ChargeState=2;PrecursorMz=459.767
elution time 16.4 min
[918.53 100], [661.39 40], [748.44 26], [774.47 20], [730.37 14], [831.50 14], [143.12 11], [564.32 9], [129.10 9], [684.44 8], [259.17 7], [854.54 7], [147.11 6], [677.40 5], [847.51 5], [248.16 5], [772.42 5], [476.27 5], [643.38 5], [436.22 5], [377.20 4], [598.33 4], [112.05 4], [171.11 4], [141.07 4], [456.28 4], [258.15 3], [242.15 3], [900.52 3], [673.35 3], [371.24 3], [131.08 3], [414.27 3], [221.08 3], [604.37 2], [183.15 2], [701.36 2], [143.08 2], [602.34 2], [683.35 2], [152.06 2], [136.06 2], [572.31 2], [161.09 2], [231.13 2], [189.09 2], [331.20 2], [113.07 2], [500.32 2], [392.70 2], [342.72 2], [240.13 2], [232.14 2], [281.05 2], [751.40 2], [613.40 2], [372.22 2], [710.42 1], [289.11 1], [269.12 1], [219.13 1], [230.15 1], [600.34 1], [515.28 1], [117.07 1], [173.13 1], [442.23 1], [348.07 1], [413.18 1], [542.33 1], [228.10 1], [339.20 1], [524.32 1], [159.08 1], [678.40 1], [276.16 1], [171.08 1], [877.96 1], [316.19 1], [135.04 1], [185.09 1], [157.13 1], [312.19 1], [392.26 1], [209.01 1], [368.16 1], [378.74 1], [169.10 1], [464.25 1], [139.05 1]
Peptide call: SGIGKVTEK
Certainty: secure
Not ruled out: nothing close
Chemical formula: C39H71N11O14
Calculated mass: 917.5182 Da
Backbone bonds with an ion: 8 of 8
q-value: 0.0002
Protein's organism: Homo sapiens
Observed mass: 917.519 Da
Annotation: 147.11 (y1); 276.16 (y2); 377.20 (y3); 476.27 (y4); 604.37 (y5); 661.39 (y6); 331.20 (y6++); 774.47 (y7); 831.50 (y8); 258.15 (b3); 542.33 (b6); 643.38 (b7); 772.42 (b8); 129.10 (y1-H2O); 378.74 (y7-H2O++); 240.13 (b3-H2O); 524.32 (b6-H2O); 117.07 (a2); 230.15 (a3); 918.53 (prec)

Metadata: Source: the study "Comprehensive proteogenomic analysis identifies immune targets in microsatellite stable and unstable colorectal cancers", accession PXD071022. The sample was taken from Homo sapiens. Conditions of this sample: material: primary tumor tissue (colon); clinical group: gastrointestinal stromal tumor; extract: HLA class I peptides (W6/32 immunoprecipitation). The workflow contained no protease digestion step. Instrument = Orbitrap Ascend.